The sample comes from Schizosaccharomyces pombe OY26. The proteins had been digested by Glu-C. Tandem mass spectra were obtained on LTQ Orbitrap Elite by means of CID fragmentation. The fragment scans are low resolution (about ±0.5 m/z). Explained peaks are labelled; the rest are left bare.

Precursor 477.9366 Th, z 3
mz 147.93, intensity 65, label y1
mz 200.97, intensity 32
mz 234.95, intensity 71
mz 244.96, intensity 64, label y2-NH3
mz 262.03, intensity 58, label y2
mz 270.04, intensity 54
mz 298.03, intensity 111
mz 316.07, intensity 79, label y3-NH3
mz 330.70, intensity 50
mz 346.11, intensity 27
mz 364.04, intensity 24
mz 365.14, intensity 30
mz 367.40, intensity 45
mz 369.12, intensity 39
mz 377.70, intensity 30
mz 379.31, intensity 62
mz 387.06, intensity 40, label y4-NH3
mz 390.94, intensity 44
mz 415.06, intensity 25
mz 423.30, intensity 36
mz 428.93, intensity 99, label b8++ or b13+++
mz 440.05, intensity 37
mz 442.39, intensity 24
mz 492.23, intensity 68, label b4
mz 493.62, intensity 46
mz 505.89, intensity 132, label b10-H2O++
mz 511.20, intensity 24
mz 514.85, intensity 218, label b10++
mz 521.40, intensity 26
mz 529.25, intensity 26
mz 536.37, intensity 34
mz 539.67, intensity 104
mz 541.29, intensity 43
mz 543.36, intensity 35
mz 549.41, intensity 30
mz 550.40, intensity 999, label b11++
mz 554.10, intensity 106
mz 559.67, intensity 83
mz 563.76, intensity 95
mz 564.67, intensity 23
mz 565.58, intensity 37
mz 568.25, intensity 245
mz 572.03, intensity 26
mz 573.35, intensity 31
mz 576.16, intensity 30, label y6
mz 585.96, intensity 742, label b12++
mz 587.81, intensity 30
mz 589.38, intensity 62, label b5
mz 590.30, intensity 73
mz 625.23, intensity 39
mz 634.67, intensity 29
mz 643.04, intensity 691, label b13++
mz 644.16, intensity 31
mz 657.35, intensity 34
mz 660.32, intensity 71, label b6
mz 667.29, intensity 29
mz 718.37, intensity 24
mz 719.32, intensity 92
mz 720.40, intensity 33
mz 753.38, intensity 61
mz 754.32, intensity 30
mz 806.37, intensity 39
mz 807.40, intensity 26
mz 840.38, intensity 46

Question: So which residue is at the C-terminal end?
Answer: That is glutamate (E).

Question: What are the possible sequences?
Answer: KHIIPAPVTAAANE (confidence 99%)

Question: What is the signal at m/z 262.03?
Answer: You are looking at y2 at m/z 262.03, which corresponds to the last 2 residues (NE), charge 1+.

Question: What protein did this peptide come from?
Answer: Ribose-5-phosphate isomerase (rki1, Q9UTL3), residues 247 to 260.

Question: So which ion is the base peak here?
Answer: That's b11++ at m/z 550.40, in other words the first 11 residues (KHIIPAPVTAA), charge 2+.